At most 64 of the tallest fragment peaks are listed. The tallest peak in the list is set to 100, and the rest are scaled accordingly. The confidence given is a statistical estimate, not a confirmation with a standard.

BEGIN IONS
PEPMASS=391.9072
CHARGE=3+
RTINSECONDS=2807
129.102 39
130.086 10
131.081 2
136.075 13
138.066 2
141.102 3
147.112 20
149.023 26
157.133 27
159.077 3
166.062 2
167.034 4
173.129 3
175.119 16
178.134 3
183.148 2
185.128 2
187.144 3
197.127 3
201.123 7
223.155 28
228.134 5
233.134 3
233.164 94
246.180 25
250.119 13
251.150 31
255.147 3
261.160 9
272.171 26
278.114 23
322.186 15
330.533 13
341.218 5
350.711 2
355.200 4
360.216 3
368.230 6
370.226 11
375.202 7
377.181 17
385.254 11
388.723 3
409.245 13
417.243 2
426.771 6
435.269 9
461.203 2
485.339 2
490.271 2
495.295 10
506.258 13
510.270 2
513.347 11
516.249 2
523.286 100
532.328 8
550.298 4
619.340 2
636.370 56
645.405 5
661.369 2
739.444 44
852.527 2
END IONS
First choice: ALHIPEKLPR
Conf.: 0.99
Calculated mass: 1172.7030 Da; Mass error: -2.7 ppm; Stretches of unproven order: A1-L2
Assignments:
ion	m/z
a2	157.133
y1	175.119
b2	185.128
y2-NH3	255.147
y2	272.171
b3	322.186
y8+++	330.533
y3-NH3	368.230
y6++	370.226
y3	385.254
y7++	426.771
b4	435.269
y8++	495.295
y4	513.347
b5	532.328
b6	661.369
y6	739.444
y7	852.527

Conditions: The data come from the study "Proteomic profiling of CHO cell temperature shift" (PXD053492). Origin (species): Cricetulus griseus. Recorded for this sample: strain: CHO-K1 (monoclonal antibody producing); material: cells; medium: SFM-II; treatment: 37 °C (no shift). enzyme=trypsin. Instrument: Orbitrap Eclipse, HCD.